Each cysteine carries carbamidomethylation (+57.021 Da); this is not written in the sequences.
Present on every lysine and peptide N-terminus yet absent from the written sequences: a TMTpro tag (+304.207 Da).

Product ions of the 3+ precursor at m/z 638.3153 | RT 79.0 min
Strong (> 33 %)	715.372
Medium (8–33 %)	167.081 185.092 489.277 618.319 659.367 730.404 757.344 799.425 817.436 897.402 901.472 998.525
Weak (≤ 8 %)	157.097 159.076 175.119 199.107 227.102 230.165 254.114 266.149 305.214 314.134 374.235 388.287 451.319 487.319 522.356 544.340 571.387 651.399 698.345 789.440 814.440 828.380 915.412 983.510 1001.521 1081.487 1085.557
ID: S(ph)LGDASPSVPESVGAR (prob. 99%)
Molecular formula: C71[13C]7H131N20[15N]2O31P; Calculated monoisotopic mass: 1911.9264 Da; Mass error: -1.2 ppm; Matched intensity: 85%; Bond coverage: 9 of 15; From protein: Dishevelled-binding antagonist of beta-catenin 3 (Dact3, M0R4J7); Location: 219-234; Observed mass: 1911.924 Da; Order taken from the database: S1-D4, S12-A15
Identified fragments:
- 175.119: y1
- 489.277: y5
- 618.319: y6
- 715.372: y7
- 814.440: y8
- 901.472: y9
- 998.525: y10
- 1085.557: y11
- 757.344: b4
- 828.380: b5
- 915.412: b6
- 698.345: y7-NH3
- 487.319: b2-H3PO4
- 544.340: b3-H3PO4
- 659.367: b4-H3PO4
- 730.404: b5-H3PO4
- 817.436: b6-H3PO4
- 897.402: b6-H2O
- 1001.521: b8-H3PO4
- 1081.487: b8-H2O
- 157.097: internal VG
- 159.076: internal AS
- 167.081: internal SP-H2O
- 185.092: internal SP
- 199.107: internal PE-CO
- 227.102: internal PE
- 314.134: internal PES
- 305.214: cleaved tag

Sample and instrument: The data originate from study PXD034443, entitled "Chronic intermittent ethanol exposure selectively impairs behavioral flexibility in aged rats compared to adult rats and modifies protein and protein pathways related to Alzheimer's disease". The sample was sourced from Rattus norvegicus. The enzyme used for digestion was trypsin. Note that the instrument was Q Exactive HF.